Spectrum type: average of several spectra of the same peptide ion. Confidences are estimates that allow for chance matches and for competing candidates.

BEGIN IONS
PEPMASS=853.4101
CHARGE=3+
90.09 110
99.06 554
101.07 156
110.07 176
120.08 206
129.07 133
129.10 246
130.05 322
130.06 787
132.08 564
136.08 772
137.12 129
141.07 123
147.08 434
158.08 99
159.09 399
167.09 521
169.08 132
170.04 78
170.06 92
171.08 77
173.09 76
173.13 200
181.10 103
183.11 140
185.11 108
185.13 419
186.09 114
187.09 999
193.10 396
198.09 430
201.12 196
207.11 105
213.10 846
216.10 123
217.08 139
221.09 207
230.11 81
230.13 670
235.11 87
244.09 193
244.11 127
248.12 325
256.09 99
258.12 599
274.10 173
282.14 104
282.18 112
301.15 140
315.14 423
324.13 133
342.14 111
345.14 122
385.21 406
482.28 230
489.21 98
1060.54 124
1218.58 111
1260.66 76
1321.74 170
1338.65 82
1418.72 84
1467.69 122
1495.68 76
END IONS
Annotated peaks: 136.08: immonium Y; 230.13: a2; 258.12: b2; 147.08: y1; 315.14: b3; 159.09: immonium W; 248.12: y2; 130.05: y1-NH3; 244.09: internal AGD; 274.10: internal GDT; 101.07: immonium Q; 301.15: y3-H2O; 129.07: y1-H2O; 345.14: internal AGDT; 256.09: internal GDT-H2O; 230.11: y2-H2O
Proposed sequence: AWGYAGDTPTTGIYREKGDTVATQ - uncertain

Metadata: Taxon: Escherichia coli. These are HCD spectra.